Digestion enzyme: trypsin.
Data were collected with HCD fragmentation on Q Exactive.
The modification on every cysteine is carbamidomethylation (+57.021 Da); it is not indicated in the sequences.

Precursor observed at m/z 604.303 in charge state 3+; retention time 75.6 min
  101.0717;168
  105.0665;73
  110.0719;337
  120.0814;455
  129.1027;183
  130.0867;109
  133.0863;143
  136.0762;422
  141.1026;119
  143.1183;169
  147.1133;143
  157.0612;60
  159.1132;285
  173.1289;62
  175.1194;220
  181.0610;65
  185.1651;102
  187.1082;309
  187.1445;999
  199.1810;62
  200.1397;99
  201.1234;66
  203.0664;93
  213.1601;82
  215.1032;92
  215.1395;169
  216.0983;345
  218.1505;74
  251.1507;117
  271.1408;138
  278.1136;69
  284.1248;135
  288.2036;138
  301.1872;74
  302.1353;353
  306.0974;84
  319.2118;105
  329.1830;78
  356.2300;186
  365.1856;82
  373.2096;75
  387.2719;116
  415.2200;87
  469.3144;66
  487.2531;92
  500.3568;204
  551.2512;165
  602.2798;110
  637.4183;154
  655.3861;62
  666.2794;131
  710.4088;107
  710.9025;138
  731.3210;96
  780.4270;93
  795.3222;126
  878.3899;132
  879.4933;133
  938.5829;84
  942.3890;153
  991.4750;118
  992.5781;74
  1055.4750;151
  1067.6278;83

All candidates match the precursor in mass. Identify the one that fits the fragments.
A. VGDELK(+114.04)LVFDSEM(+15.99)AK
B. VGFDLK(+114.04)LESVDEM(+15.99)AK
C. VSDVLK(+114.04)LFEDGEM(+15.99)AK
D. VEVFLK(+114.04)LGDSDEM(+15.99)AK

Candidate C, VSDVLK(+114.04)LFEDGEM(+15.99)AK. For the b and y ions, the match counts are 3 for A, 3 for B, 10 for C and 3 for D.

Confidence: 99%
Interpreted peaks:
120.0814: imm F
129.1027: y1-H2O
130.0867: y1-NH3
147.1133: y1
159.1132: a2
187.1082: b2
200.1397: y2-H2O
201.1234: y2-NH3
218.1505: y2
284.1248: b3-H2O
301.1872: y3-CH4SO
302.1353: b3
365.1856: y3
415.2200: int(SDVL)
469.3144: int(LK(+114.04)L)
487.2531: y5-CH4SO
551.2512: y5
602.2798: y6-CH4SO
666.2794: y6
731.3210: y7-CH4SO
795.3222: y7
878.3899: y8-CH4SO
942.3890: y8
991.4750: y9-CH4SO
1055.4750: y9